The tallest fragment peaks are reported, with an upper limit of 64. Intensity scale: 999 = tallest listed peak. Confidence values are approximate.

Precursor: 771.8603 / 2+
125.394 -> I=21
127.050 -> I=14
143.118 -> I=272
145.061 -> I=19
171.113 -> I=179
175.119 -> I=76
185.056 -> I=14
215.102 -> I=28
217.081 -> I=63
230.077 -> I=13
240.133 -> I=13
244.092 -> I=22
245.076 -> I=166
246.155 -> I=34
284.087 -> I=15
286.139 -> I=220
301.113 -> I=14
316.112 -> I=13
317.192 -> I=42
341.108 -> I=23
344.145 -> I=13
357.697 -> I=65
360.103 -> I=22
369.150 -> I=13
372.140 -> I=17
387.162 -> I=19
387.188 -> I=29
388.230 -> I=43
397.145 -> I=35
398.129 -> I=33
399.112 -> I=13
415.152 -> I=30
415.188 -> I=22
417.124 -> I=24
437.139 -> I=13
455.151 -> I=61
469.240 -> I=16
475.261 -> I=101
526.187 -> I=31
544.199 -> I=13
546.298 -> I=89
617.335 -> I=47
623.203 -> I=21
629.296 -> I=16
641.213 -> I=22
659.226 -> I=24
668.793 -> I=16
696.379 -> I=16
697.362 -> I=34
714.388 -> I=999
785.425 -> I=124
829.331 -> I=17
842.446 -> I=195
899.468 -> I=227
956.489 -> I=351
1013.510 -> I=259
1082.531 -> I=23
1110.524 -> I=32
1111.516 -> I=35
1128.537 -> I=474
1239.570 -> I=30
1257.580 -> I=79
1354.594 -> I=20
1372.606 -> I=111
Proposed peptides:
* AVDEN[Deamidated]GGGGAPAASAAAR: 99%
Molecular formula: C61H99N21O26 | Precursor error: -0.6 ppm | Backbone bonds with an ion: 16 of 17 | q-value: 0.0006 | Protein: non-specific serine/threonine protein kinase (AXG93_3444s1000, A0A176VZE2) | Residues: 197-214
Peak labels: {"y8": 714.39, "y14": 1128.54, "y12": 956.49, "a2": 143.12, "y13": 1013.51, "y11": 899.47, "b3": 286.14, "y10": 842.45, "b2": 171.11, "int. DE": 245.08, "y9": 785.43, "y16": 1372.61, "y5": 475.26, "y6": 546.30, "y15": 1257.58, "y1": 175.12, "int. DE-CO": 217.08, "y7": 617.34, "y4": 388.23, "y3": 317.19, "y14-NH3": 1111.52, "y8-NH3": 697.36, "y2": 246.16, "y14-H2O": 1110.52, "y15-H2O": 1239.57, "int. VD": 215.10, "int. DEN[Deamidated]G": 417.12, "int. DEN[Deamidated]": 360.10, "y16-H2O": 1354.59, "b10": 829.33, "y15²⁺": 629.30, "y8-H2O": 696.38, "int. PAASAA": 469.24, "int. APA": 240.13, "int. VDE": 344.15, "int. N[Deamidated]GG": 230.08}

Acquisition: Sample from Marchantia polymorpha. The proteins were cleaved with trypsin. Spectra from Orbitrap Exploris 480, fragmentation method HCD.